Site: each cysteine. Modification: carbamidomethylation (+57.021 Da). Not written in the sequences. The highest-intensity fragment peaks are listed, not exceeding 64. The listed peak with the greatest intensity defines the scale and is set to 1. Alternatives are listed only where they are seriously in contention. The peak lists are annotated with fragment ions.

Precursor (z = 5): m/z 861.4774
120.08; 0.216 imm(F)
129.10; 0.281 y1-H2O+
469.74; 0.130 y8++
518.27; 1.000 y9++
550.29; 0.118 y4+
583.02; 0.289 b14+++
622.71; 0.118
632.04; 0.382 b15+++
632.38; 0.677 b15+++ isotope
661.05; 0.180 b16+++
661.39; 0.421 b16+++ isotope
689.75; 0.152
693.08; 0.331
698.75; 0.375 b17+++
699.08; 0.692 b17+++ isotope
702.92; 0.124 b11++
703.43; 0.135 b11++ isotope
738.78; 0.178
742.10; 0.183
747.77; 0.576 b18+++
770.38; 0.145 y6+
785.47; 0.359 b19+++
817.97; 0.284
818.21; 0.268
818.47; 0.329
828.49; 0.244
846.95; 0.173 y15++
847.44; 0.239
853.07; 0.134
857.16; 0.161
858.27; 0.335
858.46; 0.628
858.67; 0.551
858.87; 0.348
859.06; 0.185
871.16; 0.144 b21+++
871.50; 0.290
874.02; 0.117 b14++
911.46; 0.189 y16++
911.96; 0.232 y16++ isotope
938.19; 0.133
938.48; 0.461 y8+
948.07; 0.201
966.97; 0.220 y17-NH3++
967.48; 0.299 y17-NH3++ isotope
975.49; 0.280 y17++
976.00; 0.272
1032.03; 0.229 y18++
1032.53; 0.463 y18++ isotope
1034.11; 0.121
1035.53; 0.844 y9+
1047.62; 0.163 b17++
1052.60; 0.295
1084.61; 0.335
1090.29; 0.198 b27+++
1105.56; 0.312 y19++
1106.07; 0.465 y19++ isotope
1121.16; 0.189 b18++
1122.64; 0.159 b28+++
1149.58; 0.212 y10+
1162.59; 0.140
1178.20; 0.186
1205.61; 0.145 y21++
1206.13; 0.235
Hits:
* TNRRFVKKFVKTQLFSLFIQEAEKSKNPPAGYFQQK (0.90)
PTMs: none | Monoisotopic mass: 4302.3430 Da | Mass error: +1.8 ppm | Bonds covered: 14 of 35 | Organism: Homo sapiens | Neutral mass: 4302.351 Da

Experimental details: The biological source of the sample is Homo sapiens. Proteolysis: trypsin. The experiment used HCD for fragmentation.